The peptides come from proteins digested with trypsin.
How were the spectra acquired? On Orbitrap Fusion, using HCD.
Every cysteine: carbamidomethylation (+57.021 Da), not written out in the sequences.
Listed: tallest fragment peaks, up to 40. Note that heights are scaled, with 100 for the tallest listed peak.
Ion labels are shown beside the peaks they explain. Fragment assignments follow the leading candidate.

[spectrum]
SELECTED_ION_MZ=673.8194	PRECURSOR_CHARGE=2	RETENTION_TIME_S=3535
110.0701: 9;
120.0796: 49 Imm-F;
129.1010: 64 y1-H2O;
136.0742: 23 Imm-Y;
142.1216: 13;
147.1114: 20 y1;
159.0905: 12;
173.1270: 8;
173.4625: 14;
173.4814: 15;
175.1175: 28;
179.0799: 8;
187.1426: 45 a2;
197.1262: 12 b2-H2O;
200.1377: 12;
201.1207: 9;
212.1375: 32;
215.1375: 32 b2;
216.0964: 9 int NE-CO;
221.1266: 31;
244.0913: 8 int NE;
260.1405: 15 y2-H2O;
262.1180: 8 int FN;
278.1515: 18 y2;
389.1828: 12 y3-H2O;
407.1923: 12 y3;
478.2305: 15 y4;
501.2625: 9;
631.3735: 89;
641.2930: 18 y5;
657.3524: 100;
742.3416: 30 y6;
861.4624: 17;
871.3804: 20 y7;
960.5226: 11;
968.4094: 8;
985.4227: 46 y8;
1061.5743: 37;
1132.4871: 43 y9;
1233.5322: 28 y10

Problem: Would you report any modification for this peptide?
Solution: None to report.

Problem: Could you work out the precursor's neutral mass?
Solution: 1345.624 Da, calculated as (m/z − 1.00728) × 2.

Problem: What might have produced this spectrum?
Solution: ITFNETYAEMK (0.99)

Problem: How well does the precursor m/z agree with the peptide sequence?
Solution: +1.4 ppm, based on a calculated m/z of 673.8185.

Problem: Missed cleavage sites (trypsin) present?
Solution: No, none.

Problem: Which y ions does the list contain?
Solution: y1, y2, y3, y4, y5, y6, y7, y8, y9 and y10.